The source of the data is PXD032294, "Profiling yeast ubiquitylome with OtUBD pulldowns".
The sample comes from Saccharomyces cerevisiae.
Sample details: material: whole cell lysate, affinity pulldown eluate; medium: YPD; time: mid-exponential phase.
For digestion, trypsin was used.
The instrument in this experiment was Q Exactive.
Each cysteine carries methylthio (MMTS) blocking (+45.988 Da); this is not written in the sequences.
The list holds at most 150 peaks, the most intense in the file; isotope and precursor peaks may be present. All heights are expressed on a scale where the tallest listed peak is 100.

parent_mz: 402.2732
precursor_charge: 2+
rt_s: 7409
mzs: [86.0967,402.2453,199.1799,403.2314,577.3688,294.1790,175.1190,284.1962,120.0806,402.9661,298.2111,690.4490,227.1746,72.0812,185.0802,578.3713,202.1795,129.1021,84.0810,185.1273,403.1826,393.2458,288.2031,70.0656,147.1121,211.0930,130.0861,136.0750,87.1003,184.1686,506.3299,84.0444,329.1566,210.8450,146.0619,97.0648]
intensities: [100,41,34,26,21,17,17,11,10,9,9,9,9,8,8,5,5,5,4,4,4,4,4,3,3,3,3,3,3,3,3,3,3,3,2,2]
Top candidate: LLALVFK 90%; else IIAIVFK 5%
Modifications: none
Chemical formula: C41H70N8O8
Calculated monoisotopic mass: 802.5317 Da
Matched intensity: 65%
Cleavages seen: 6 of 6
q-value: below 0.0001
Residues the ladder does not order: none
Peak annotations, taking the likeliest candidate:
72.0812  V immonium
84.0810  K-NH3 immonium
86.0967  L/I immonium
87.1003  L/I immonium isotope
120.0806  F immonium
129.1021  y1-H2O
130.0861  y1-NH3
147.1121  y1
185.1273  int LA
199.1799  a2
227.1746  b2
284.1962  int ALV
294.1790  y2
298.2111  b3
393.2458  y3
506.3299  y4
577.3688  y5
578.3713  y5 isotope
690.4490  y6